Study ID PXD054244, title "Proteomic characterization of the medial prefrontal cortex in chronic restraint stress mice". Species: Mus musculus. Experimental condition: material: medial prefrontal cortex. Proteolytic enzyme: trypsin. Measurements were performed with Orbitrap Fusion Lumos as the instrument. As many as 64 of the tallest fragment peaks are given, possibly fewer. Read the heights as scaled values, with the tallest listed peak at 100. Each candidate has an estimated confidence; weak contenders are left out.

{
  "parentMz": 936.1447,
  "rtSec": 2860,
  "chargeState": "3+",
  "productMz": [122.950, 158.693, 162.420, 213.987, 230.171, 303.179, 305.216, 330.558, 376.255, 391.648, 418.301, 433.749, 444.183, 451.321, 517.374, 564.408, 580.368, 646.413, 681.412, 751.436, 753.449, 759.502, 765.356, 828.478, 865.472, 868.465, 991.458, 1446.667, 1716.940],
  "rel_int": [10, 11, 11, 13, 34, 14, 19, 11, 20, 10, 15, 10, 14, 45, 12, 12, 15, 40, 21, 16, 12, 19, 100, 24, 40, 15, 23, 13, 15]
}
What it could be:
1. [TMTpro]-QDGC[Carbamidomethyl]PESQSVSLASEVFTEK[TMTpro]	0.90
Mods: a TMTpro tag on the N-terminus, carbamidomethylation on C4 and a TMTpro tag on K20; Chemical formula: C107[13C]14H194N26[15N]4O43S; Intensity explained: 40%; Backbone bonds with an ion: 6 of 19; Protein match: Ankyrin-2 (Ank2, Q8C8R3); Observed mass: 2805.412 Da; Residues the ladder does not order: Q1-C4, P5-E6, S7-V16
Labelled peaks: {"305.216": "whole tag", "451.321": "y1", "580.368": "y2", "681.412": "y3", "765.356": "b4", "828.478": "y4", "991.458": "b6"}